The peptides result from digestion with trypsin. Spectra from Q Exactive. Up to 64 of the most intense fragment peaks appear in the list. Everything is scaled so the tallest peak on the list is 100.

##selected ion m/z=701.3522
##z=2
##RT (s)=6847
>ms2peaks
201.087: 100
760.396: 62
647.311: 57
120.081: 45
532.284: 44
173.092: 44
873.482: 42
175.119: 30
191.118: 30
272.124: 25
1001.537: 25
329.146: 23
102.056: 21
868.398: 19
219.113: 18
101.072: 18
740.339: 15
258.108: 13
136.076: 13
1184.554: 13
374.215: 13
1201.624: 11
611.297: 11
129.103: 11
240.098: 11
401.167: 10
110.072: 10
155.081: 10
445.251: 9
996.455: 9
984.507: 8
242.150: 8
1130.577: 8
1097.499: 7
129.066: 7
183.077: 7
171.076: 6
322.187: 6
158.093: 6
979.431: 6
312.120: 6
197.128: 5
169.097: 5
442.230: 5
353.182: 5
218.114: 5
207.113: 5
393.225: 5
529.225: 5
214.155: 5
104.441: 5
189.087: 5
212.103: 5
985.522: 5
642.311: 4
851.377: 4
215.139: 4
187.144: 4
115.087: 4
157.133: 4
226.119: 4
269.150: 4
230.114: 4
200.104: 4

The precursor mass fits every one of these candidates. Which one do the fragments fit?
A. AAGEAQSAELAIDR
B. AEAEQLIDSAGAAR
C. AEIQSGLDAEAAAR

Final answer: B, AEAEQLIDSAGAAR.

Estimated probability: 0.99
Identified fragments:
  201.087 b2
  760.396 y8
  647.311 y7
  532.284 y6
  173.092 a2
  873.482 y9
  175.119 y1
  272.124 b3
  1001.537 y10
  329.146 int. AEQ
  102.056 imm. E
  101.072 imm. Q
  258.108 int. EQ
  374.215 y4
  1201.624 y12
  240.098 int. EQ-H2O
  401.167 b4
  445.251 y5
  984.507 y10-NH3
  242.150 int. QL
  1130.577 y11
  129.066 int. AG
  183.077 b2-H2O
  158.093 y1-NH3
  442.230 int. AEQL
  529.225 b5
  214.155 int. QL-CO
  642.311 b6
  230.114 int. EQ-CO
  200.104 int. AGA
Probable second peptide in the scan: AFSTQQESMAFR, charge 2, m/z 701.83; its peaks: b2 219.113, y2 322.187, y3 393.225, y5 611.297, y6 740.339, y7 868.398, y8 996.455, y9 1097.499